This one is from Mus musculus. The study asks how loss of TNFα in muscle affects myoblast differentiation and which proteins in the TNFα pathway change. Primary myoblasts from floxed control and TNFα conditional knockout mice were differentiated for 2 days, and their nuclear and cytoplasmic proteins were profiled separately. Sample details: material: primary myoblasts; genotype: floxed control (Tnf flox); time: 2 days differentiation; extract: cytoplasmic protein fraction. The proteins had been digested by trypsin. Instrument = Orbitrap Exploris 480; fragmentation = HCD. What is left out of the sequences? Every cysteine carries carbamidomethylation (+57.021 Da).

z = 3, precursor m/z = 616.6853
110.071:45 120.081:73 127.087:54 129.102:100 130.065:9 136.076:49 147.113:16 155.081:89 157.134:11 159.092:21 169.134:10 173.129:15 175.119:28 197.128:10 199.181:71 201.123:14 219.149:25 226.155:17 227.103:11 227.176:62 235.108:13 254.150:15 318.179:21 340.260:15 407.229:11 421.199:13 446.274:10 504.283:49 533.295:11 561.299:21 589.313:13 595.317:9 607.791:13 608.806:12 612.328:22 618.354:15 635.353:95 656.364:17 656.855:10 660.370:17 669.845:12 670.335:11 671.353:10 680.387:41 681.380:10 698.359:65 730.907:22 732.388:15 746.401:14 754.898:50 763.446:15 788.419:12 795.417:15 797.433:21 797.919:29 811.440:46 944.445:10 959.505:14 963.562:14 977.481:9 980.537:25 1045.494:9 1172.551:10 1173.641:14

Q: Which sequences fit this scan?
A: LLLIGDSGVGKTCVLFR
Match confidence: firm

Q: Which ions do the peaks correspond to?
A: immonium F 120.081 | a2 199.181 | y13++ 698.359 | b2 227.176 | y14++ 754.898 | y15++ 811.440 | y1 175.119 | y8 980.537 | y11++ 612.328 | y6 795.417 | b3 340.260 | y12++ 669.845

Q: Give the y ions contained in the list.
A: y1, y6, y8, y11, y12, y13, y14 and y15.

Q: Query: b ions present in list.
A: b2 and b3.

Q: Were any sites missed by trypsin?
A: 1, after K11.

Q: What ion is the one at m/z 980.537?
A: m/z 980.537 represents y8, namely the last 8 residues (GKTCVLFR), charge 1+.